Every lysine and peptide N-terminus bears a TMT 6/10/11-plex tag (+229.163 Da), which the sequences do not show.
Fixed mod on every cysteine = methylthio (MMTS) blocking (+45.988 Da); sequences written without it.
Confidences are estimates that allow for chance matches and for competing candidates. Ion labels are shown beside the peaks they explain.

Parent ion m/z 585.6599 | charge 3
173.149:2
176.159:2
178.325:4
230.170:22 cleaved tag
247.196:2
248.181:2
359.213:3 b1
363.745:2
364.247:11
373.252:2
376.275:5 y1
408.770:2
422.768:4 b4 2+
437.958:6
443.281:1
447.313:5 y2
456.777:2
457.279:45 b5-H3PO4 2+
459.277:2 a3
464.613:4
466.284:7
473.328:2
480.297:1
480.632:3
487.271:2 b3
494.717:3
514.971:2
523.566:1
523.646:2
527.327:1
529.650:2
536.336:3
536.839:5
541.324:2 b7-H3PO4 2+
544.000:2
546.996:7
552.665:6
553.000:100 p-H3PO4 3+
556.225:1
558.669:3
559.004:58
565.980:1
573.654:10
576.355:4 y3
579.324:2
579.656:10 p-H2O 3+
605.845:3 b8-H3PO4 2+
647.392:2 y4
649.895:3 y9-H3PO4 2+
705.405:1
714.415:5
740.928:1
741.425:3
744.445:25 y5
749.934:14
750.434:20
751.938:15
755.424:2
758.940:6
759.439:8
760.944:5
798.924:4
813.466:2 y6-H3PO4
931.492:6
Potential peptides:
- EGAKS(ph)PAEAK	very strong
Modified residues: phosphorylation on S5; Formula: C65[13C]12H131N15[15N]3O25P; Calculated monoisotopic mass: 1753.9584 Da; Precursor mass error: -0.3 ppm; Intensity explained: 48%; Bond coverage: 8 of 9; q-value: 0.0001; Source protein: Neurofilament heavy polypeptide (Nefh, P19246)

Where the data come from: Sample organism: Mus musculus. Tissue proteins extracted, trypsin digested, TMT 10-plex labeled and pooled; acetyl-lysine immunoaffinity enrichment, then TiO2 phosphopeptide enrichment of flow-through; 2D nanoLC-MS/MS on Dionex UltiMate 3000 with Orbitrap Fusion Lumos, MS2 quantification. Recorded for this sample: strain: C57BL/6J; material: quadriceps muscle; extract: TiO2 phosphopeptide enrichment (acetyl-lysine flow-through); sex: male; mixed groups: young, aged, aged + Corylin, pooled reference. The proteins underwent trypsin digestion. Recorded on Orbitrap Fusion Lumos.